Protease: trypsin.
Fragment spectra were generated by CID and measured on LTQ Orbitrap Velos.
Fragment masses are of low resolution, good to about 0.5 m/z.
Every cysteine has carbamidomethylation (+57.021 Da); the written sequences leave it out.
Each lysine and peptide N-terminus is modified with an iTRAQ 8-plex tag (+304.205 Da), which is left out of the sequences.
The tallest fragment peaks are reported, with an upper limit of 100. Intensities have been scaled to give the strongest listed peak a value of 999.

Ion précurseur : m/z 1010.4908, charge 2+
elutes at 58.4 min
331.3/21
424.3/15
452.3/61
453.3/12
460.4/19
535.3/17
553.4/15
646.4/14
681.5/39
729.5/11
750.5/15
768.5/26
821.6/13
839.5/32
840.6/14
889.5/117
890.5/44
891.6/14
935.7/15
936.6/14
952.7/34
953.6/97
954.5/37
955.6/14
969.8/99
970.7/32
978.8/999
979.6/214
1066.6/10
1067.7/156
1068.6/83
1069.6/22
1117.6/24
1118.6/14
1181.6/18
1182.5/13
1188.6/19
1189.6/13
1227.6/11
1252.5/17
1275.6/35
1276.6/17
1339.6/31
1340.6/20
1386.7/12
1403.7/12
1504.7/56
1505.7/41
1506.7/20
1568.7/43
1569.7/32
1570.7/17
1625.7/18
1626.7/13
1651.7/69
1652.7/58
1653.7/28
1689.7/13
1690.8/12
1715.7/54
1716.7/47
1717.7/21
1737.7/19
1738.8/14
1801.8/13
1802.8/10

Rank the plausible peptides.
FTQSALDCM(ox)SVEVGR 99%

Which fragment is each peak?
331.3 → y3
452.3 → b1
453.3 → b1 13C
681.5 → b3
768.5 → b4
839.5 → b5
840.6 → b5 13C
952.7 → b6
953.6 → y8
954.5 → y8 13C
1067.7 → b7
1339.6 → y12
1340.6 → y12 13C
1568.7 → y14
1569.7 → y14 13C